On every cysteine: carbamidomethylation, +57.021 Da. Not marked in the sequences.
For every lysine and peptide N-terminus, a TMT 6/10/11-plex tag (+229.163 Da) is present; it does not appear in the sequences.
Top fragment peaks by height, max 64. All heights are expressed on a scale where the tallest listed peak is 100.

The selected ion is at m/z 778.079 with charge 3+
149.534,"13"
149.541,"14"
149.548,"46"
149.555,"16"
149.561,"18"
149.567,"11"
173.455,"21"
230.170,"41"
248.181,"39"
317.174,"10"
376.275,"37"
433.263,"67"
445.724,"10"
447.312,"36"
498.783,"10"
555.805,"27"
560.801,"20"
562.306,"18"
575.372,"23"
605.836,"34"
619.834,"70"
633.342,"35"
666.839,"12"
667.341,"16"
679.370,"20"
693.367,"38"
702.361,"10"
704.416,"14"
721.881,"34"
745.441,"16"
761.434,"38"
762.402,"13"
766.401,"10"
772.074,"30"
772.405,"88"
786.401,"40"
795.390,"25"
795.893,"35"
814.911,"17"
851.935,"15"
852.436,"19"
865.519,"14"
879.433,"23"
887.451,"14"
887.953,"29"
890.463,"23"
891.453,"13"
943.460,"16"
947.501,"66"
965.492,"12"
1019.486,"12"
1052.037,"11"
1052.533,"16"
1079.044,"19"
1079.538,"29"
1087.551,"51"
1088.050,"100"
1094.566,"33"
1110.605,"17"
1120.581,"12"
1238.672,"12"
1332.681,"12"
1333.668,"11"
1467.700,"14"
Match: YKDMNQFGEGEQAK [confident, 99%]
Molecular formula: C94[13C]12H165N22[15N]3O31S
Calculated mass: 2331.2138 Da
Backbone bonds with an ion: 11 of 13
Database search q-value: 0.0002
Taxon: Homo sapiens
Residues whose order the peaks leave open: Y1-D3
Fragment matches: y1 (376.275); y2 (447.312); y3 (575.372); y4 (704.416); y5 (761.434); y7 (947.501); y8 (1094.566); y11 (1467.700); b3 (865.519); b3++ (433.263); b4++ (498.783); b5 (1110.605); b5++ (555.805); b6++ (619.834); b7++ (693.367); b8++ (721.881); b9++ (786.401); b10++ (814.911); b11++ (879.433); b12++ (943.460); parent-H2O+++ (772.074); parent-NH3+++ (772.405); tag ion (230.170)

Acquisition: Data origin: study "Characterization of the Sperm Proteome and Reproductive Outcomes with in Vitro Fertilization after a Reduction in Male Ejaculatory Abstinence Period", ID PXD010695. The sample material stems from Homo sapiens. The enzyme used for digestion was trypsin. Instrument and fragmentation method: Orbitrap Fusion, HCD.